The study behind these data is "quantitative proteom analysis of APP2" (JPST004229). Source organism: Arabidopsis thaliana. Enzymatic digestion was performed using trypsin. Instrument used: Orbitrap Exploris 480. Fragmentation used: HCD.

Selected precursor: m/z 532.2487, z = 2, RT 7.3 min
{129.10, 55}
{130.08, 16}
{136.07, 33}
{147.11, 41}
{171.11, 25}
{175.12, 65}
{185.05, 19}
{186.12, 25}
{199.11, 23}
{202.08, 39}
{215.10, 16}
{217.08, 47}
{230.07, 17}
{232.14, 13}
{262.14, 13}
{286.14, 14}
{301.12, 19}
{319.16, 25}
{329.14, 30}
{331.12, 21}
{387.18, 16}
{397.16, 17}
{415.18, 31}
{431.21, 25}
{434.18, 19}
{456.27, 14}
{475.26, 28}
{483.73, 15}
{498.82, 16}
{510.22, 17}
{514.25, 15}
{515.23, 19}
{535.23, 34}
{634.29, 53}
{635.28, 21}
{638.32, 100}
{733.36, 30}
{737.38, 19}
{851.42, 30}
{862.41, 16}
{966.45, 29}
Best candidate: SNEVVTDGDK (prob. 0.99)
PTMs: none
Monoisotopic mass: 1062.4829 Da
Explained intensity: 34%
Bond coverage: 8 of 9
Protein match: Phosphatidate cytidylyltransferase 1 (CDS1, O04928)
Residues: 23-32
Organism: Arabidopsis thaliana
Peak assignments: y1-H2O = 129.10; y6 = 634.29; y1 = 147.11; b2 = 202.08; y5 = 535.23; y7 = 733.36; y3 = 319.16; b3 = 331.12; b2-NH3 = 185.05; y4 = 434.18; y8 = 862.41; y1-NH3 = 130.08; y2 = 262.14